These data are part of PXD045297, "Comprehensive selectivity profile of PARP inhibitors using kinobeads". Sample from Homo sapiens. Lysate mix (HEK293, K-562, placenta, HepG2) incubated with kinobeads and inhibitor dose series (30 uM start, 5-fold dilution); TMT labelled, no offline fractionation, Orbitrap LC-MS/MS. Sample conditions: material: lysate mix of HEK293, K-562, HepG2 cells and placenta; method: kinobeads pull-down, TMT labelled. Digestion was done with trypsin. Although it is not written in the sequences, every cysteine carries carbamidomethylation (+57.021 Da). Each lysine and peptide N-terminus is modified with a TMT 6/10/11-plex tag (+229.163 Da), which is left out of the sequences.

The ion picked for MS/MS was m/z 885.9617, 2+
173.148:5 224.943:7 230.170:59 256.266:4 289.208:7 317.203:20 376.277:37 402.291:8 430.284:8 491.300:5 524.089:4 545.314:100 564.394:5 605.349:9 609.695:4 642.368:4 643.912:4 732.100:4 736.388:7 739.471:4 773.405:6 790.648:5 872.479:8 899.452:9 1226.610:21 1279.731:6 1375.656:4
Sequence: SLDPMVYMNDK
Match probability: 0.99
PTMs: only the fixed ones
Theoretical neutral mass: 1769.9098 Da
Error: -0.5 ppm
Explained intensity: 84%
Source protein: Protein-tyrosine kinase 2-beta (PTK2B, Q14289)
Position in protein: 828-838
Fragment annotation: {"230.170": "intact tag", "289.208": "a1", "317.203": "b1", "376.277": "y1", "402.291": "a2", "430.284": "b2", "491.300": "y2", "545.314": "b3", "605.349": "y3", "642.368": "b4", "736.388": "y4", "773.405": "b5", "872.479": "b6", "899.452": "y5", "1226.610": "y8"}